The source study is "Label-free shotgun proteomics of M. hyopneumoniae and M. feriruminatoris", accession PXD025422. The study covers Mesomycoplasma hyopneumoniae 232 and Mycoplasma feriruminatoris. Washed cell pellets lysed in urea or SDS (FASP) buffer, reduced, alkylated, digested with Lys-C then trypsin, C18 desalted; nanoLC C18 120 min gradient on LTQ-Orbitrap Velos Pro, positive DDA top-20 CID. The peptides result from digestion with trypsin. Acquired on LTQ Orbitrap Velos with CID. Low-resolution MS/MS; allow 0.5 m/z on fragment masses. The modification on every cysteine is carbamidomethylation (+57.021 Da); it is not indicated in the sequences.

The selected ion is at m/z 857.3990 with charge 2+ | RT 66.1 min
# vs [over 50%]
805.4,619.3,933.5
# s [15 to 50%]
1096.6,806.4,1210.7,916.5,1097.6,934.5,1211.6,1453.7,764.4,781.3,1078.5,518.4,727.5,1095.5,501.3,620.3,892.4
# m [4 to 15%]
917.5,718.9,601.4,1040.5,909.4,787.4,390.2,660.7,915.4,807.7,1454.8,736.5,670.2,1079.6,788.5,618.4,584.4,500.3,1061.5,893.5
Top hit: FLDQNYQWTQQDK, 99%
Modified residues: none
Bonds covered: 9 of 12
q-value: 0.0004
Source protein: Lipoprotein (mhp379, Q600S5)
Location: 68-80
Taxon: Mesomycoplasma hyopneumoniae
Order not shown by the fragments: F1-L2, Q11-K13
Ions assigned: y(3) at 390.2; y(4)-H2O at 500.3; y(4)-NH3 at 501.3; y(4) at 518.4; b(5)-NH3 or y(5)-H2O at 601.4; b(5) at 618.4; y(5) at 619.3; y(5) isotope at 620.3; y(10)++ at 670.2; y(11)++ at 727.5; b(6)-NH3 at 764.4; b(6) at 781.3; y(6)-H2O at 787.4; y(6) at 805.4; y(6) isotope at 806.4; b(7)-NH3 at 892.4; b(7)-NH3 isotope at 893.5; b(7) at 909.4; y(7)-NH3 at 916.5; y(7)-NH3 isotope at 917.5; y(7) at 933.5; y(7) isotope at 934.5; b(8)-NH3 or y(8)-H2O at 1078.5; b(8) at 1095.5; y(8) at 1096.6; y(8) isotope at 1097.6; y(9) at 1210.7; y(9) isotope at 1211.6; y(11) at 1453.7; y(11) isotope at 1454.8